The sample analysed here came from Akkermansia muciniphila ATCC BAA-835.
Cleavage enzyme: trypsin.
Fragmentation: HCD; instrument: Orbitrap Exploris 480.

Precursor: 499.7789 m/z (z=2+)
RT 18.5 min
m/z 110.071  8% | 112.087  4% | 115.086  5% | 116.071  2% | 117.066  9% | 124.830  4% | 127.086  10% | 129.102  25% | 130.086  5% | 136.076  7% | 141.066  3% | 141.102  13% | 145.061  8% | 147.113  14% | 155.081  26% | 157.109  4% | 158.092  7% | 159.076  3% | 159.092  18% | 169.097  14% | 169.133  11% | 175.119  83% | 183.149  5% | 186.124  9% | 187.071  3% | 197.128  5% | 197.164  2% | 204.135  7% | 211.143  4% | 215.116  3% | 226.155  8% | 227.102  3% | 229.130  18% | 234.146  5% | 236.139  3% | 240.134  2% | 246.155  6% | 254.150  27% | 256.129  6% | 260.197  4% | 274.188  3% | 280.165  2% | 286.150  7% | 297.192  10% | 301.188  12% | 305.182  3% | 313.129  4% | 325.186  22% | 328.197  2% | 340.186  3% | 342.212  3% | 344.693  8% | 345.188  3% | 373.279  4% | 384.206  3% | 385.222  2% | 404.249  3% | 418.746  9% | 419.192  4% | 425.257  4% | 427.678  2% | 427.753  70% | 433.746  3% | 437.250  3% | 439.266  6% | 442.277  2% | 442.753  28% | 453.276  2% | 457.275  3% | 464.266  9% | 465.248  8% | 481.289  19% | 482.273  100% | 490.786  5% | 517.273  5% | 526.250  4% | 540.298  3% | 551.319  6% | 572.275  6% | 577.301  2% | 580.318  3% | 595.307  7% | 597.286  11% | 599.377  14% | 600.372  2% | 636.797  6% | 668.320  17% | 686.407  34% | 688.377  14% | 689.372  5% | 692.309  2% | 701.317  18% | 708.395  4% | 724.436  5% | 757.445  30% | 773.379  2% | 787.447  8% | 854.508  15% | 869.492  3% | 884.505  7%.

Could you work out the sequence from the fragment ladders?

With m/z 499.7789 and charge 2+, the precursor has a neutral mass of 997.543 Da.

From the C-terminus, the y series, with water plus one proton (19.018) as its origin:
y1 147.113: +128.095 = K
y2 260.197: +113.084 = L/I
y3 373.279: +113.082 = L/I
y5 599.377: +226.098 = a gap (could be E + P, in either order)
y6 686.407: +87.030 = S
y7 757.445: +71.038 = A
y8 854.508: +97.063 = P
Delta mass, final y ion to intact peptide (MH+): 144.04 = a gap (could be G + S, in either order)

What the steps support is <144.04>PAS<226.098>LLK; they leave the rest open. L is written for L/I.

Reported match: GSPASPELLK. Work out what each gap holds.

144.04 = GS (calculated 144.053)
226.098 = PE (calculated 226.095)
Total: 997.544 Da calculated, 997.543 Da from the precursor.

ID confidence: 0.99
Peaks accounted for: [(147.113, "y_1"), (260.197, "y_2"), (373.279, "y_3"), (599.377, "y_5"), (686.407, "y_6"), (757.445, "y_7"), (854.508, "y_8"), (427.753, "y_8++"), (145.061, "b_2"), (129.102, "y_1-H2O"), (130.086, "y_1-NH3"), (418.746, "y_8-H2O++"), (117.066, "a_2"), (256.129, "SPA internal"), (340.186, "PEL internal"), (595.307, "PASPEL internal")]